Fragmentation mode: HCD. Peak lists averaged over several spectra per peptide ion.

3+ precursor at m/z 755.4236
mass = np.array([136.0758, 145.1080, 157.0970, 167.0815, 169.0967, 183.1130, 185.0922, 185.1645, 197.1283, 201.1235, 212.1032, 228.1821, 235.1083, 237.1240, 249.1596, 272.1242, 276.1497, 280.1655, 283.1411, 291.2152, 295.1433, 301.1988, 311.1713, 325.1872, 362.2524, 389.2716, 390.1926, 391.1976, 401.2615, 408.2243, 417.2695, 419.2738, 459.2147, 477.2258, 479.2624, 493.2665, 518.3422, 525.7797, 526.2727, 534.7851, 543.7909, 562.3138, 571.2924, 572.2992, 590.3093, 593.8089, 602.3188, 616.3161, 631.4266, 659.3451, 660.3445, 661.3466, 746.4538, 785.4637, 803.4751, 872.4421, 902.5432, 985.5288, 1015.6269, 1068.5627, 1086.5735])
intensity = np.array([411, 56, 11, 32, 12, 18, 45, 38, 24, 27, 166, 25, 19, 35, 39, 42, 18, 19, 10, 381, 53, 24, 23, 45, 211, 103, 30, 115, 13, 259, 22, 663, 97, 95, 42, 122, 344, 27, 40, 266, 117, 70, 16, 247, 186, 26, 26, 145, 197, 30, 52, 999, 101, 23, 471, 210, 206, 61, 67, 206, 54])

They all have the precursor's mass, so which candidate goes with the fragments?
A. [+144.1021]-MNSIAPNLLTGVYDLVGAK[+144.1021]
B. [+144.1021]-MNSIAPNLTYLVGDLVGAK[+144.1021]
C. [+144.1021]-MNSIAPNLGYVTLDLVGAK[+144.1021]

[+144.1021]-MNSIAPNLTYLVGDLVGAK[+144.1021], labeled B.

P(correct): 0.99
Annotated peaks:
b5	661.3466
y3	419.2738
y7	803.4751
imm. Y	136.0758
y1	291.2152
y4	518.3422
b4-H2O	572.2992
y2	362.2524
b7	872.4421
b9-H2O	1068.5627
y8	902.5432
y5	631.4266
b4	590.3093
internal PN	212.1032
y6	746.4538
b3-H2O	459.2147
b3	477.2258
a4	562.3138
y9	1015.6269
b8	985.5288
cleaved tag	145.1080
b9	1086.5735
internal PNL	325.1872
internal VGD	272.1242
b2	390.1926
internal SI	201.1235
y7-H2O	785.4637
internal SI-H2O	183.1130
b1	276.1497
y3-H2O	401.2615
internal AP	169.0967
internal VG	157.0970
internal APN	283.1411